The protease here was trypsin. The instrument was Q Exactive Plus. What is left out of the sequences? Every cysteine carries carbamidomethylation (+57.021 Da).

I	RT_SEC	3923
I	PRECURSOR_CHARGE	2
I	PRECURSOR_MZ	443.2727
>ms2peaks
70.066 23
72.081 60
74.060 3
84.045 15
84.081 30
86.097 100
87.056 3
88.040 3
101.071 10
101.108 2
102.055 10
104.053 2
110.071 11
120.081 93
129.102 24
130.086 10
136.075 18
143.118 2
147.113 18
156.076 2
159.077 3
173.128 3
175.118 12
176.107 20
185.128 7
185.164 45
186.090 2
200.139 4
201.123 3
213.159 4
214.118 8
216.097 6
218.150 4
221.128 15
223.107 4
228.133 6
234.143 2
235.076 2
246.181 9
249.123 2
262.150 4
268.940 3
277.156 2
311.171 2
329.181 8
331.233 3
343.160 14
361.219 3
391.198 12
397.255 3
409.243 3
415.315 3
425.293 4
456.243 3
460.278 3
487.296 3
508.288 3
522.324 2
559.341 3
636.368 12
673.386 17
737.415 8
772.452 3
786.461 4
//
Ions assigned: 72.081 V immonium, 84.045 E-H2O immonium, 84.081 K-NH3 immonium, 86.097 L/I immonium, 87.056 N immonium, 101.108 K immonium, 102.055 E immonium, 129.102 y1-H2O, 130.086 y1-NH3, 147.113 y1, 185.164 a2, 200.139 y2-H2O, 201.123 y2-NH3, 213.159 b2, 218.150 y2, 331.233 y3, 343.160 int. NVE, 409.243 b4-NH3, 456.243 int. INVE, 460.278 y4, 559.341 y5, 673.386 y6, 786.461 y7
Rank 1: VINVEIAK
Probability: 0.99
Calculated mass: 884.5331 Da
Intensity explained: 52%
Species: Plasmodium berghei